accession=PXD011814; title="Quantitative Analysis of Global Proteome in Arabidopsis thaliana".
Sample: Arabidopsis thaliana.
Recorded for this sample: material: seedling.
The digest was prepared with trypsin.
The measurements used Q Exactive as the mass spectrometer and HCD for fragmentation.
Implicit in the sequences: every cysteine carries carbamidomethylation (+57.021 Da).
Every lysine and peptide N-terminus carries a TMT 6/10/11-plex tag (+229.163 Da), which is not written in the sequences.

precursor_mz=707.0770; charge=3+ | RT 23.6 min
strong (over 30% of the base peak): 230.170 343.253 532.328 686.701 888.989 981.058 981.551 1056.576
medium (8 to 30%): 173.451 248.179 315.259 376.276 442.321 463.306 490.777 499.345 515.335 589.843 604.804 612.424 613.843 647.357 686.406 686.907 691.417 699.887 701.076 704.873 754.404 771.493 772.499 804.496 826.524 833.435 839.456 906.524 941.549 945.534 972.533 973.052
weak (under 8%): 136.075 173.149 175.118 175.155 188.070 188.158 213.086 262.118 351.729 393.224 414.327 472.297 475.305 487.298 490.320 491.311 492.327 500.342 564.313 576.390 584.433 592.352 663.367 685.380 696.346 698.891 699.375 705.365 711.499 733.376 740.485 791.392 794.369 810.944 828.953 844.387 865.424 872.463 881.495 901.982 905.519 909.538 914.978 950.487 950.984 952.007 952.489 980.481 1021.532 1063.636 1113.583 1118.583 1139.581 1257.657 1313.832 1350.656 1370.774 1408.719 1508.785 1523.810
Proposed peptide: LVGIVDDDGGKESK (firm, 99%)
Formula: C84[13C]12H162N19[15N]3O30
Cleavages seen: 13 of 13
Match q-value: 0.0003
Precursor neutral mass: 2118.209 Da
Fragment annotation: whole tag 230.17, a1 315.26, b1 343.25, y1 376.28, a2 414.33, b2 442.32, y2 463.31, y4^2 475.31, b3 499.35, y6^2 532.33, a4 584.43, y7^2 589.84, y3 592.35, b4 612.42, y8^2 647.36, y9-NH3^2 696.35, precursor-H2O^3 701.08, y9^2 704.87, b5 711.50, y10^2 754.40, y11^2 810.94, b6 826.52, b12^2 828.95, y12^2 839.46, b13^2 872.46, y13^2 888.99, b7 941.55, b8 1056.58, y6 1063.64, b9 1113.58, y9 1408.72